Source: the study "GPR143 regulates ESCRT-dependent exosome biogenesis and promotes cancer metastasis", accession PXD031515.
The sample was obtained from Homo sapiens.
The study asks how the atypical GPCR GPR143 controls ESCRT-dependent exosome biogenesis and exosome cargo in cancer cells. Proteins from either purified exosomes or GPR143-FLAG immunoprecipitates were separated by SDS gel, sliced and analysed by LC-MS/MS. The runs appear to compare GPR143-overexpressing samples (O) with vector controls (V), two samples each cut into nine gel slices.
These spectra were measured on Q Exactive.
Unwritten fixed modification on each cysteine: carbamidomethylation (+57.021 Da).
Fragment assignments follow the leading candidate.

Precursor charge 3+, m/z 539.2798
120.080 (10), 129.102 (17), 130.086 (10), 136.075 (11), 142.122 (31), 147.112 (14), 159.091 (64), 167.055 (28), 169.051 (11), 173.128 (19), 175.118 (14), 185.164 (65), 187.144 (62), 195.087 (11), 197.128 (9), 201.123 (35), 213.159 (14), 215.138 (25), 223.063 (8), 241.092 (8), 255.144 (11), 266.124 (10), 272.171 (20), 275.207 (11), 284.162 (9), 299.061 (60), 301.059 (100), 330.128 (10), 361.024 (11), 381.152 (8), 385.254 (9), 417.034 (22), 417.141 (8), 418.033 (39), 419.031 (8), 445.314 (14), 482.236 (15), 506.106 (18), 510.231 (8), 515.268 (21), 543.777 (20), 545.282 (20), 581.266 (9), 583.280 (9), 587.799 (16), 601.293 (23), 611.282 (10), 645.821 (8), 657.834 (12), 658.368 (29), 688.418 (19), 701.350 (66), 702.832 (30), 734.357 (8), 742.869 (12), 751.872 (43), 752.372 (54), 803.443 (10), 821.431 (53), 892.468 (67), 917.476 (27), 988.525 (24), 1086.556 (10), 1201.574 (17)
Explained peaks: 136.075 is immonium Y | 175.118 is y(1) | 187.144 is a(2) | 197.128 is b(2)-H2O | 215.138 is b(2) | 255.144 is y(2)-NH3 | 266.124 is int GHA | 272.171 is y(2) | 284.162 is b(3)-H2O | 381.152 is int DGHA | 385.254 is y(3) | 515.268 is y(8)²⁺ | 543.777 is y(9)²⁺ | 545.282 is y(4) | 601.293 is y(10)²⁺ | 657.834 is y(11)²⁺ | 658.368 is y(5) | 701.350 is y(12)²⁺ | 742.869 is y(13)-H2O²⁺ | 751.872 is y(13)²⁺ | 752.372 is y(13)²⁺ iso1 | 821.431 is y(6) | 892.468 is y(7) | 1086.556 is y(9) | 1201.574 is y(10)
ID: ITSLDGHAYLCLPR - firm, 99%
Mods: only the fixed ones
Chemical formula: C71H114N20O21S
Share of listed intensity explained: 43%
Source protein: Uncharacterized protein C5orf34 (C5orf34, Q96MH7)
Observed mass: 1614.818 Da